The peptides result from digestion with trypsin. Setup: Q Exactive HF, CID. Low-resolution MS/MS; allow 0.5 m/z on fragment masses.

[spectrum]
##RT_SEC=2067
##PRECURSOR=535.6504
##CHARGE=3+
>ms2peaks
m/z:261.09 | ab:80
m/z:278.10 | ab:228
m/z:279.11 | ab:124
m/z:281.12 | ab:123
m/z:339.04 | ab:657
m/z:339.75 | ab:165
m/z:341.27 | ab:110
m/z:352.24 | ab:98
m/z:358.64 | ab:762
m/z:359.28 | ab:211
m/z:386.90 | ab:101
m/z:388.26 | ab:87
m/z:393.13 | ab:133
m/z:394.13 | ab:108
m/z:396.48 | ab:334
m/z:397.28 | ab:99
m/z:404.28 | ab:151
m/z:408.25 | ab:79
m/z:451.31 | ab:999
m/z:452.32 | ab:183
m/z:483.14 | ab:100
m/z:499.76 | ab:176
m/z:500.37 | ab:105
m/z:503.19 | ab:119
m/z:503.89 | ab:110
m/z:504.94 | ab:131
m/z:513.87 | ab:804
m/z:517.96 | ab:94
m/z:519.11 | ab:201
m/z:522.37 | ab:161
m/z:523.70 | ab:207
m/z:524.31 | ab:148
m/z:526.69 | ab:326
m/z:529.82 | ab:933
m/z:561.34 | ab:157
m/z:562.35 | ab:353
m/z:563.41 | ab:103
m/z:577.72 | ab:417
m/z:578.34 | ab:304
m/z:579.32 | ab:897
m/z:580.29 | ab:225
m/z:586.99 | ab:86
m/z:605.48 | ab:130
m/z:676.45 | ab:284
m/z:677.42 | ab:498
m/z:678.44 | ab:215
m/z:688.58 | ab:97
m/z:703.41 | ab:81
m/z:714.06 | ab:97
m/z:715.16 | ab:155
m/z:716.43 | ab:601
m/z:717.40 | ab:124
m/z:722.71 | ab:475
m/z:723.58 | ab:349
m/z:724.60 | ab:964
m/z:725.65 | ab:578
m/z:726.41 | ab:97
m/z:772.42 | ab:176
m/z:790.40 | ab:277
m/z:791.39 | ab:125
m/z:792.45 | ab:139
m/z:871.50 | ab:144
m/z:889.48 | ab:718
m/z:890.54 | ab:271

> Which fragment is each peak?
451.31: y(1)+, 529.82: p-H2O+++, 579.32: y(2)+, 513.87: b(7)++, 358.64: y(7)+++ or y(3)++, 889.48: b(6)+, 716.43: y(3)+, 577.72: b(8)++, 790.40: b(5)+, 890.54: b(6)+ isotope, 580.29: y(2)+ isotope, 452.32: y(1)+ isotope, 772.42: b(5)-H2O+, 561.34: y(2)-H2O+, 404.28: b(1)+, 871.50: b(6)-H2O+, 504.94: b(7)-H2O++, 791.39: b(5)+ isotope, 717.40: y(3)+ isotope, 352.24: b(4)++, 703.41: b(4)+, 408.25: y(4)++

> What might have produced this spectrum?
  [+304.2071]-VQNGSVHQK[+304.2071]: 99%

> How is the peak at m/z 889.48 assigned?
m/z 889.48 represents b(6)+, namely the first 6 residues (VQNGSV), charge 1+.